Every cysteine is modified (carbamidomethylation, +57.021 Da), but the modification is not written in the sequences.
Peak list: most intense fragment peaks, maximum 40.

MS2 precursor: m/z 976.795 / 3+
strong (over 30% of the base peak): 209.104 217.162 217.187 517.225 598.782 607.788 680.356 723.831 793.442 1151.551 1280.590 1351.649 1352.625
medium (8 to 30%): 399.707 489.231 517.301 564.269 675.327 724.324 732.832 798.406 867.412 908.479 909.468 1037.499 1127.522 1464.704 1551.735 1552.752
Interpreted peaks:
mz,ion
517.30,y(4)
680.36,y(5) +Y
793.44,y(6) +I
908.48,y(7) +D
1037.50,y(8) +E
1151.55,y(9) +N
1280.59,y(10) +E
1351.65,y(11) +A
1464.70,y(12) +L
1551.74,y(13) +S
209.10,b(2) +HA
517.23,b(6)
798.41,b(9) +PLA
399.71,b(9)^2
1127.52,b(13)
564.27,b(13)^2
607.79,b(14)^2 +S
732.83,b(16)^2 +YS
867.41,b(10)-18
598.78,b(14)-18^2
723.83,b(16)-18^2
724.32,b(16)-17^2
489.23,a(6)
Candidate: HAGGGHPLASGANSYSLAENEDIYQELK
Assignment confidence: very strong, 99%
Next best: -
Formula: C126H190N36O45; Monoisotopic mass: 2927.3686 Da; Bond coverage: 15 of 27; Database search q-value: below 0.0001; Protein: Probable bifunctional oligoribonuclease and PAP phosphatase NrnA (nrnA, Q8DTN6); Neutral mass: 2927.363 Da

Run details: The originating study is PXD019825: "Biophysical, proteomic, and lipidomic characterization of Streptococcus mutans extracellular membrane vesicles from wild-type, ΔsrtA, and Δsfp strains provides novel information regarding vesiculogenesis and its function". Sample species: Streptococcus mutans serotype C. Conditions of this sample: material: cytoplasmic membrane; medium: Terleckyj defined medium; genotype: srtA deletion. Proteins were cut into peptides with trypsin. Data were collected on Q Exactive HF.